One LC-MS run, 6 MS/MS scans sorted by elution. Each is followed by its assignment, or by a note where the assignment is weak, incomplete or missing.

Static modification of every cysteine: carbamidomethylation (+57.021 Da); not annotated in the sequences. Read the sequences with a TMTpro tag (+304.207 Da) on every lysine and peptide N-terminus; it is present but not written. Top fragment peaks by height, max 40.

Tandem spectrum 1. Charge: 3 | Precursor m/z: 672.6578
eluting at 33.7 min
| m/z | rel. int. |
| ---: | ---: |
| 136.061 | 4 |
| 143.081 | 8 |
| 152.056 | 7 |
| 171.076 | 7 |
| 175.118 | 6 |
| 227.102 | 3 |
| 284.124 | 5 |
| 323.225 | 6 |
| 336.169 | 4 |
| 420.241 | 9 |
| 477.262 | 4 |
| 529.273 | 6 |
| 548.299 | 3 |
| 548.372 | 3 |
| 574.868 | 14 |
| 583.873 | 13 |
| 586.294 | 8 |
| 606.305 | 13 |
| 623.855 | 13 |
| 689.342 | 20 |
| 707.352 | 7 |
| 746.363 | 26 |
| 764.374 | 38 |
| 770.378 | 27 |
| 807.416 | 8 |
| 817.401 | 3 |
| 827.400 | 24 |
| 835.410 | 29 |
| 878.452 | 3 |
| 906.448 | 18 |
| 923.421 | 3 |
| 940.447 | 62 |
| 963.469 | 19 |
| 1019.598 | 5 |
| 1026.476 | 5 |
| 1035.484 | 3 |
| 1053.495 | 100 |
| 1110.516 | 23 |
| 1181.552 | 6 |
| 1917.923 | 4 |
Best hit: DGETGAAGP(ox)P(ox)GPSGPAGER (prob. 90%)
Chemical formula: C76[13C]7H131N23[15N]2O33
Protein: Collagen alpha-1(II) chain (Col2a1, P28481)
Species: Mus musculus
Labelled peaks:
internal AA: 143.081
internal GP(ox): 171.076
y1: 175.118
internal P(ox)P(ox): 227.102
internal GP(ox)P(ox): 284.124
b1: 420.241
b2: 477.262
y5: 529.273
y6: 586.294
b3: 606.305
b4-H2O: 689.342
b4: 707.352
b5-H2O: 746.363
b5: 764.374
y8: 770.378
a6: 807.416
b6-H2O: 817.401
y9: 827.400
b6: 835.410
a7: 878.452
b7: 906.448
y10-NH3: 923.421
y10: 940.447
b8: 963.469
y11-H2O: 1035.484
y11: 1053.495
y12: 1110.516
y13: 1181.552

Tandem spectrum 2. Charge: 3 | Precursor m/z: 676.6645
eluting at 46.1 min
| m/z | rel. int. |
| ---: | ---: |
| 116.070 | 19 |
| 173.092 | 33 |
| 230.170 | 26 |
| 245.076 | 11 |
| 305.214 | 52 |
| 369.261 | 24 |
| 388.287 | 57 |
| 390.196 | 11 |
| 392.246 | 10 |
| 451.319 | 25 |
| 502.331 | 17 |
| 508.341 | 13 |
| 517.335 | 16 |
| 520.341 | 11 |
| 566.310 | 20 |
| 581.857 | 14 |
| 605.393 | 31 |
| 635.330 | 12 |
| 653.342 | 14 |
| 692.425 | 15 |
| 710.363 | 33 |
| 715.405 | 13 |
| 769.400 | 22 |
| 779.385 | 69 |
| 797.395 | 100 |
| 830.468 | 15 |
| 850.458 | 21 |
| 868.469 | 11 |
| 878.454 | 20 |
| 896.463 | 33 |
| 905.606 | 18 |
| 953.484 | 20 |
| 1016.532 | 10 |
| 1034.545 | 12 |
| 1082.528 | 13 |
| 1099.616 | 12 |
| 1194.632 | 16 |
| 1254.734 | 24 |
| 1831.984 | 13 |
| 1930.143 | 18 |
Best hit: SSSSGSVGESS(ph)SKGP (prob. 45%); SSSSGSVGES(ph)SSKGP (prob. 45%); SSSSGSVGESSS(ph)KGP (prob. 5%)
Localization is not certain.
Protein: Keratin, type I cytoskeletal 10 (KRT10, P13645)
Species: Homo sapiens
Labelled peaks for the leading candidate:
y1: 116.070
y2: 173.092
whole tag: 305.214
b1: 392.246
internal SK-H2O: 502.331
internal SK: 520.341
b3: 566.310
y3: 605.393
b4-H2O: 635.330
b4: 653.342
y4: 692.425
b5: 710.363
a6: 769.400
b6-H2O: 779.385
b6: 797.395
a7: 868.469
b7-H2O: 878.454
b7: 896.463
b8: 953.484
y8-H3PO4: 1034.545
b9: 1082.528

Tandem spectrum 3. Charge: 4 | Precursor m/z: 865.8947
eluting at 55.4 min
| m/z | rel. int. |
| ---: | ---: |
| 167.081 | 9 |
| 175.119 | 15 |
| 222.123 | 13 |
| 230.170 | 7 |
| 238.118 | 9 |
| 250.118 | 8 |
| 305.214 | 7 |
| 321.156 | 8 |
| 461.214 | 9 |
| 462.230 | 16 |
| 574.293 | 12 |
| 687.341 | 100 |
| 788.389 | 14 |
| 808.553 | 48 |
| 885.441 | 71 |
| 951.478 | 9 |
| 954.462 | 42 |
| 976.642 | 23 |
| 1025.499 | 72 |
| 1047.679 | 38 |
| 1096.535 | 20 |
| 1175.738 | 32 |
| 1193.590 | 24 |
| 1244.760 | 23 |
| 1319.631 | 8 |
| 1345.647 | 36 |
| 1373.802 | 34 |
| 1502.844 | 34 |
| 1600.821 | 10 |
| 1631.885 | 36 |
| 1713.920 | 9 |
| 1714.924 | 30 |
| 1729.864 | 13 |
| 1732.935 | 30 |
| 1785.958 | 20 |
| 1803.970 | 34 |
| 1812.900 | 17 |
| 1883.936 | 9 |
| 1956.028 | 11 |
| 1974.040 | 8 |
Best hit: AKPAAQS(ph)EEETATS(ph)PAAS(ph)PTPQSAER (prob. 90%); AKPAAQS(ph)EEETAT(ph)SPAAS(ph)PTPQSAER (prob. 10%)
Localization is not certain.
Chemical formula: C123[13C]14H227N34[15N]4O59P3
Protein: Eukaryotic translation initiation factor 3 subunit B (Eif3b, Q8JZQ9)
Species: Mus musculus
Labelled peaks for the leading candidate:
y1: 175.119
whole tag: 305.214
y4: 462.230
y6: 687.341
y7: 788.389
b2: 808.553
y8: 885.441
b12++: 951.478
y9-H3PO4: 954.462
b4: 976.642
y10-H3PO4: 1025.499
b5: 1047.679
y11-H3PO4: 1096.535
b6: 1175.738
y12-H3PO4: 1193.590
b7-H3PO4: 1244.760
b8-H3PO4: 1373.802
b9-H3PO4: 1502.844
b9: 1600.821
b10-H3PO4: 1631.885
b10: 1729.864
b11-H3PO4: 1732.935
b12-H3PO4: 1803.970
b11-H2O: 1812.900
b12-H2O: 1883.936

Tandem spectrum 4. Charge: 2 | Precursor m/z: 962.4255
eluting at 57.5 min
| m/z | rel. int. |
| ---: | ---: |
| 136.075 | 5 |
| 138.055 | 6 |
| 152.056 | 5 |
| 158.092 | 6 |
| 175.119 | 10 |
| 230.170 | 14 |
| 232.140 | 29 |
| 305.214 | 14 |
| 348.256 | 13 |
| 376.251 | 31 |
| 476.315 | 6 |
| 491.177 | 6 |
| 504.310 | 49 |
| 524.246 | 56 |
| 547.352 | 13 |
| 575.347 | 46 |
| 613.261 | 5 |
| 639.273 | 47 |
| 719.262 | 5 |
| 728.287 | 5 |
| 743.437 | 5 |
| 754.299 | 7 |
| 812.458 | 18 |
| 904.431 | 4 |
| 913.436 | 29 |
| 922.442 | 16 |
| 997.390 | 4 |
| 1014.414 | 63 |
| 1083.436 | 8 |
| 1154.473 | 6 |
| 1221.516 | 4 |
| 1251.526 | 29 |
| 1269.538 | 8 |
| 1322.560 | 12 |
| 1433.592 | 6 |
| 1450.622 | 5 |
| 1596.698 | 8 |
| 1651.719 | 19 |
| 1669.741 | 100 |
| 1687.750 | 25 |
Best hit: AQAPASPY(ph)N(deam)DYEGR (prob. 75%)
Labelled peaks:
Imm-Y: 136.075
y1-NH3: 158.092
y1: 175.119
y2: 232.140
whole tag: 305.214
a1: 348.256
b1: 376.251
a2: 476.315
b2: 504.310
y4: 524.246
a3: 547.352
b3: 575.347
y5: 639.273
b5: 743.437
y6: 754.299
b6-H2O: 812.458
p-H3PO4++: 913.436

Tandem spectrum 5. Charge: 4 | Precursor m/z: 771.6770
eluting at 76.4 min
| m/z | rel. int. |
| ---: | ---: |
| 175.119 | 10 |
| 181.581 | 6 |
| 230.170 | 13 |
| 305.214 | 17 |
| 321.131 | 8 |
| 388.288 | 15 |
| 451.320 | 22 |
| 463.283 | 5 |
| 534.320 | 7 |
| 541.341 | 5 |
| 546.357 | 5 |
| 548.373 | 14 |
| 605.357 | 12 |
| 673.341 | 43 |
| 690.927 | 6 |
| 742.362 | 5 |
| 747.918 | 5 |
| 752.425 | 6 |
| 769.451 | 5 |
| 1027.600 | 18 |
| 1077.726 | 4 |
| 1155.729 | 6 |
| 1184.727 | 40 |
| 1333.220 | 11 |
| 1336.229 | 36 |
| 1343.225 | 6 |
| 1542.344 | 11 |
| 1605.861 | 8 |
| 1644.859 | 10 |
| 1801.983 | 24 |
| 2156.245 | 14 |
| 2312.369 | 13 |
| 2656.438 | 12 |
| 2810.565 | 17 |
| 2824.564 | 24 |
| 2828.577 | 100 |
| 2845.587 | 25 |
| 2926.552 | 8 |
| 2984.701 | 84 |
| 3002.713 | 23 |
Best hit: SAAAFKPVGSTSVKS(ph)PSWQR (prob. 80%)
Labelled peaks:
y1: 175.119
whole tag: 305.214
b2: 463.283
b3: 534.320
b4: 605.357
y5: 673.341
b8++: 690.927
y6-H3PO4: 742.362
b5: 752.425
b6: 1184.727
p++: 1542.344
y12-H3PO4: 1605.861
y14-H3PO4: 1801.983

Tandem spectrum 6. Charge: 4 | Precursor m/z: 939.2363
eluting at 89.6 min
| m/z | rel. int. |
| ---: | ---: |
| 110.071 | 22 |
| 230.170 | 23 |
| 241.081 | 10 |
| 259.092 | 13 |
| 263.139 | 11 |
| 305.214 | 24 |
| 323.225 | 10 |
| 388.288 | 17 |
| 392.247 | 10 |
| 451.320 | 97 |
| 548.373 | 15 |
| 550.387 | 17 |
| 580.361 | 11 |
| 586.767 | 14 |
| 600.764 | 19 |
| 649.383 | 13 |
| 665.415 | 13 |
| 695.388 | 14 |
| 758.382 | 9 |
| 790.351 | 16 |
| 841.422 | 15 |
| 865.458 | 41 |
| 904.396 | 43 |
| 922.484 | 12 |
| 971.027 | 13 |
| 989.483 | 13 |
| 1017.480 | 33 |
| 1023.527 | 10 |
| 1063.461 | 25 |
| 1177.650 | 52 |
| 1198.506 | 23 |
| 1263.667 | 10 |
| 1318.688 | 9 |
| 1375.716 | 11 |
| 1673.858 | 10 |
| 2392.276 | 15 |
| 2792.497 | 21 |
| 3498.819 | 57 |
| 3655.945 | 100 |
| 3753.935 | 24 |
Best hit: SSGLT(ph)N(deam)GILDEKDIVEESPRQTEDK (prob. 80%)
Labelled peaks:
whole tag: 305.214
b1: 392.247
y1: 451.320
b4: 649.383
y3: 695.388
y24++++: 841.422
y7: 1177.650
y16++: 1263.667
y9-H2O: 1375.716
b17-H3PO4: 2392.276
y19-NH3: 2792.497
p: 3753.935

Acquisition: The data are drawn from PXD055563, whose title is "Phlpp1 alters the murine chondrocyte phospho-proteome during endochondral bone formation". The sample material stems from Mus musculus. Sample conditions: material: chondrocytes; extract: phosphopeptide enriched (Fe-NTA); fraction: 04. Digestion was done with trypsin. Instrument = Orbitrap Fusion Lumos.